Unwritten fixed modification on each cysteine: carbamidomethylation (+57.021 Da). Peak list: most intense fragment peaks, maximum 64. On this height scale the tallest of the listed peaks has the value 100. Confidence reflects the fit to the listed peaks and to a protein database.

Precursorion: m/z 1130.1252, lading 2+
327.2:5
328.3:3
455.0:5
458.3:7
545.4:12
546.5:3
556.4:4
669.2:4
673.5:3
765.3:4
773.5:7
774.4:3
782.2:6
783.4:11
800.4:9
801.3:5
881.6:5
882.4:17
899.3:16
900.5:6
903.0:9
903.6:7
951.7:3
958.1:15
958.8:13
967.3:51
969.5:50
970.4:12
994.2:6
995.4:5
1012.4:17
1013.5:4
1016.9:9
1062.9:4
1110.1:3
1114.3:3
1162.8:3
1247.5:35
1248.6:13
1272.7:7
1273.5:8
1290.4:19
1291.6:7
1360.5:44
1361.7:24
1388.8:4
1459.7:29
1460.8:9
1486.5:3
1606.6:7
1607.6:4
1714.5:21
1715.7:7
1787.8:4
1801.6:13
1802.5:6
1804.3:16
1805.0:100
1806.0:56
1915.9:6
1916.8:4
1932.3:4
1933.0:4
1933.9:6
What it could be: {"NLVQPTFVIDYPVEVSPLTK": "99%"}
Calculated monoisotopic mass: 2258.2198 Da
Mass error: +7.1 ppm
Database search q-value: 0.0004
Neutral mass: 2258.236 Da
Residues the ladder does not order: N1-L2, P5-T6, D10-Y11, P12-V13, E14-V15, P17-K20
Annotation: 1805.0 y16, 1806.0 y16 iso1, 967.3 y17²⁺, 969.5 y9, 1360.5 y12, 1247.5 y11, 1459.7 y13, 1361.7 y12 iso1, 1714.5 b15, 1290.4 b11, 882.4 b8-NH3, 1012.4 b9, 899.3 b8, 958.1 y17-H2O²⁺, 1248.6 y11 iso1, 1801.6 b16, 545.4 y5, 970.4 y9 iso1, 783.4 b7-NH3, 1016.9 y18²⁺, 903.0 y16²⁺, 1460.8 y13 iso1, 800.4 b7, 1273.5 b11-NH3, 1606.6 y14, 1291.6 b11 iso1, 1272.7 b11-H2O, 1715.7 b15 iso1, 458.3 y4, 773.5 y7, 782.2 b7-H2O, 1915.9 y17-NH3, 1802.5 b16 iso1, 455.0 b4, 801.3 b7 iso1, 327.2 b3, 1013.5 b9 iso1, 1916.8 y17-NH3 iso1, 1933.0 y17, 1787.8 y16-NH3, 1607.6 y14 iso1, 774.4 y7 iso1, 1486.5 b13, 546.5 y5 iso1

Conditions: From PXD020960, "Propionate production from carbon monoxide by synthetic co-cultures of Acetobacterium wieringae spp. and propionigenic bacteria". Species in the dataset: Acetobacterium wieringae and Anaerotignum neopropionicum DSM 3847. Experimental condition: strain: Acetobacterium wieringae strain JM + Anaerotignum neopropionicum DSM 3847; material: cell pellet; treatment: carbon monoxide with 20 mM acetate; medium: basal medium with 1 mM formate, 0.1 g/L yeast extract, 20 mM acetate, CO/N2/CO2 (50:30:20) headspace; time: day 15; extract: SDS lysate, in-gel trypsin digest; fraction: gel slice 2. The protease here was trypsin. Instrument and fragmentation method: LTQ Orbitrap, CID. Low-resolution MS/MS; allow 0.5 m/z on fragment masses.